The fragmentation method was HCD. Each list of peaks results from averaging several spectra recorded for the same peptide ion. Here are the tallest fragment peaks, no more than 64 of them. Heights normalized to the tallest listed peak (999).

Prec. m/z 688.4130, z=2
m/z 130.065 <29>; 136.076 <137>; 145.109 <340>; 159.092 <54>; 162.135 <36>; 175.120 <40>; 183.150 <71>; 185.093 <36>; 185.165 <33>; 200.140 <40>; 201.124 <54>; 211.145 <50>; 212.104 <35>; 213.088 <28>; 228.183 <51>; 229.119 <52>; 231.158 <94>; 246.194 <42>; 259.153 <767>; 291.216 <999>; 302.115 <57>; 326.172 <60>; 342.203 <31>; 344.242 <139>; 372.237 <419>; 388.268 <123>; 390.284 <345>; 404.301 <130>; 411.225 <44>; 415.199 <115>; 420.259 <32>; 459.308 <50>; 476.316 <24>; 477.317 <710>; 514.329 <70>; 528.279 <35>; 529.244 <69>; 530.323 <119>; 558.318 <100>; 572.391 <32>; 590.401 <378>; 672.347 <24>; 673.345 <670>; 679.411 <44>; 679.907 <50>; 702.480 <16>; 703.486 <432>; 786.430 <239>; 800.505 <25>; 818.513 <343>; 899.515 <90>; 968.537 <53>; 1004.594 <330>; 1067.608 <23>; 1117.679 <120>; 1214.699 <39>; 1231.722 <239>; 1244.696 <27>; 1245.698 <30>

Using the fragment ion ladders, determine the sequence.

In neutral form, the 2+ precursor at m/z 688.4130 has a mass of 1374.811 Da.

Reading from the C-terminal end, the y series starts at water plus a proton (19.018):
y1 291.216: +272.198 = K(+144.10)
y2 390.284: +99.068 = V
y3 477.317: +87.033 = S
y4 590.401: +113.084 = L/I
y5 703.486: +113.085 = L/I
y6 818.513: +115.027 = D
y7 1004.594: +186.081 = W
y8 1117.679: +113.085 = L/I
Whole peptide (MH+) minus the last y ion: 258.14 = N with the terminal +144.10

b ions read from the N-terminal end; the starting point is a proton (1.007):
b1 259.153: +258.146 = N with the terminal +144.10
b2 372.237: +113.084 = L/I
b3 558.318: +186.081 = W
b4 673.345: +115.027 = D
b5 786.430: +113.085 = L/I
b6 899.515: +113.085 = L/I
Going from the last b ion to the whole peptide (MH+ minus water): 458.29 = possibly K(+144.10) + W (order not shown)

The matched peptide reads [+144.1021]-NIWDLLSVK[+144.1021] and has a calculated mass of 1374.811 Da. Telling L from I takes more than these masses.

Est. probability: 99%
Annotation: 145.109 [tag ion] | 159.092 [immonium W] | 201.124 [int. LS] | 229.119 [int. DL] | 231.158 [a1+] | 259.153 [b1+] | 291.216 [y1+] | 302.115 [int. WD] | 342.203 [int. DLL] | 344.242 [a2+] | 372.237 [b2+] | 390.284 [y2+] | 415.199 [int. IWD] | 459.308 [y3-H2O+] | 477.317 [y3+] | 528.279 [int. IWDL] | 530.323 [a3+] | 558.318 [b3+] | 572.391 [y4-H2O+] | 590.401 [y4+] | 673.345 [b4+] | 679.411 [precursor-H2O++] | 679.907 [precursor-NH3++] | 703.486 [y5+] | 786.430 [b5+] | 800.505 [y6-H2O+] | 818.513 [y6+] | 899.515 [b6+] | 968.537 [b7-H2O+] | 1004.594 [y7+] | 1067.608 [b8-H2O+] | 1117.679 [y8+]